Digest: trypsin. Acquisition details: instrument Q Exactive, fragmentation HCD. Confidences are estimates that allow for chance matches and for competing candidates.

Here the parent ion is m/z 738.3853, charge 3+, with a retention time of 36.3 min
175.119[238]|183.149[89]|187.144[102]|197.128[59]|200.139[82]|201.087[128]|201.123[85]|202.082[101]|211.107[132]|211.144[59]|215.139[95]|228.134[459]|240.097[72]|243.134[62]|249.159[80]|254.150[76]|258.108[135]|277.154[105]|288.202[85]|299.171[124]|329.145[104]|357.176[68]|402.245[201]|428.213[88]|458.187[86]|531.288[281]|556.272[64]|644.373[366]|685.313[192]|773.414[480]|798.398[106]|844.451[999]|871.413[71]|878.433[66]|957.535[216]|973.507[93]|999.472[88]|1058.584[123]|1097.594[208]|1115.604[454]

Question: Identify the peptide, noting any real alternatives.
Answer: VQAEQELSNVGTIAELENIR, probability 99%

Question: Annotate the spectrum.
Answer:
175.119 → y1
288.202 → y2
402.245 → y3
531.288 → y4
644.373 → y5
773.414 → y6
844.451 → y7
957.535 → y8
1058.584 → y9
1115.604 → y10
228.134 → b2
299.171 → b3
428.213 → b4
556.272 → b5
685.313 → b6
798.398 → b7
999.472 → b9
1097.594 → y10-18
211.107 → b2-17
200.139 → a2
187.144 → TI-28 internal
197.128 → TI-18 internal
201.087 → AE internal
201.123 → LS internal
202.082 → SN internal
215.139 → TI internal
240.097 → EQ-18 internal
243.134 → EL internal
258.108 → EQ internal
329.145 → QAE internal
357.176 → LEN internal
458.187 → AEQE internal